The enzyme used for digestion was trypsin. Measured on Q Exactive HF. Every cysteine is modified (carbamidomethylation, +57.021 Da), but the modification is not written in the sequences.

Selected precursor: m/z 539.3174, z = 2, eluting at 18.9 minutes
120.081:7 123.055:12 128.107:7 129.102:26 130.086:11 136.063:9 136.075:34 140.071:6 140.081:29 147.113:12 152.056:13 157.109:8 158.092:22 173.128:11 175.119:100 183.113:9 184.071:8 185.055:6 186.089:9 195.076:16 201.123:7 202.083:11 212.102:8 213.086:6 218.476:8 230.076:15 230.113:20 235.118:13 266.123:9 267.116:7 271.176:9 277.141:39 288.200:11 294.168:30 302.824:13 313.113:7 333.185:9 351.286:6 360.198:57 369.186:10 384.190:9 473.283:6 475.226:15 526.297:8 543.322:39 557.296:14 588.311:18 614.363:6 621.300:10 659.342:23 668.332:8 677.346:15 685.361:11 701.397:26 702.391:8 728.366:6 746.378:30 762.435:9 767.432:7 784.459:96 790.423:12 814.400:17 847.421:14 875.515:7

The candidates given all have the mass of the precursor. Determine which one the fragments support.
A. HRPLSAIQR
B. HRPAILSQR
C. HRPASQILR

C, peptide HRPASQILR.

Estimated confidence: probable, 95%
What each peak is: 157.109 is y(1)-H2O; 158.092 is y(1)-NH3; 175.119 is y(1); 271.176 is y(2)-NH3; 277.141 is b(2)-NH3; 288.200 is y(2); 294.168 is b(2); 659.342 is b(6)-H2O; 677.346 is b(6); 762.435 is a(7); 767.432 is y(7)-NH3; 784.459 is y(7); 790.423 is b(7)
Another precursor seems to contribute: NDTSALDGQR (2+, m/z 538.75): 230.076 is b(2); 360.198 is y(3); 475.226 is y(4); 588.311 is y(5); 746.378 is y(7); 847.421 is y(8)